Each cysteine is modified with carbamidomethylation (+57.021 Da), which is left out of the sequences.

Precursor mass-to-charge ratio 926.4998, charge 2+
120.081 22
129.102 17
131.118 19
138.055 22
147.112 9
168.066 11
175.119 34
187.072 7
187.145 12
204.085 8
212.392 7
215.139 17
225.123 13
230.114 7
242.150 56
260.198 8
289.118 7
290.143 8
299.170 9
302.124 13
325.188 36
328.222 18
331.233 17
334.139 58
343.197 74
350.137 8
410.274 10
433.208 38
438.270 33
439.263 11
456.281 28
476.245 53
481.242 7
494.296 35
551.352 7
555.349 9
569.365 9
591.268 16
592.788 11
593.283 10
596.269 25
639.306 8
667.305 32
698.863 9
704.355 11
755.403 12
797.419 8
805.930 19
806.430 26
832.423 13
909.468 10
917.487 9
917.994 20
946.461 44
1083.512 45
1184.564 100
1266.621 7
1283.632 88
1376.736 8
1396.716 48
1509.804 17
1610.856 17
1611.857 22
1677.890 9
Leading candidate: LQTLIVTHNQLDSVDR [99%]
Modified residues: none
Calculated monoisotopic mass: 1850.9850 Da
Explained intensity: 69%
Taxon: Mus musculus
Residues the ladder does not order: L1-Q2, S13-V14
Peak assignments: y1 at 175.12, int TL-CO at 187.15, int TL at 215.14, b2-NH3 at 225.12, int QT at 230.11, b2 at 242.15, y2 at 290.14, b3-H2O at 325.19, int TLI at 328.22, b3 at 343.20, b4-H2O at 438.27, b4 at 456.28, y4 at 476.25, b5-H2O at 551.35, b5 at 569.37, y5 at 591.27, y10 2+ at 592.79, y12 2+ at 698.86, y6 at 704.36, y13 2+ at 755.40, y14-NH3 2+ at 797.42, y14 2+ at 805.93, y14 2+ iso1 at 806.43, y7 at 832.42, precursor-H2O 2+ at 917.49, precursor-NH3 2+ at 917.99, y8 at 946.46, y9 at 1083.51, y10 at 1184.56, y11-NH3 at 1266.62, y11 at 1283.63, b12 at 1376.74, y12 at 1396.72, y13 at 1509.80, y14 at 1610.86, y14 iso1 at 1611.86, b15 at 1677.89

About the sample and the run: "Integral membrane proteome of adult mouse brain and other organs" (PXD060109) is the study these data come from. Sample source (organism): Mus musculus. Experimental condition: genotype: wild type; material: spleen; extract: integral membrane fraction (carbonate-extracted); time: adult. Digestion of the proteins employed trypsin.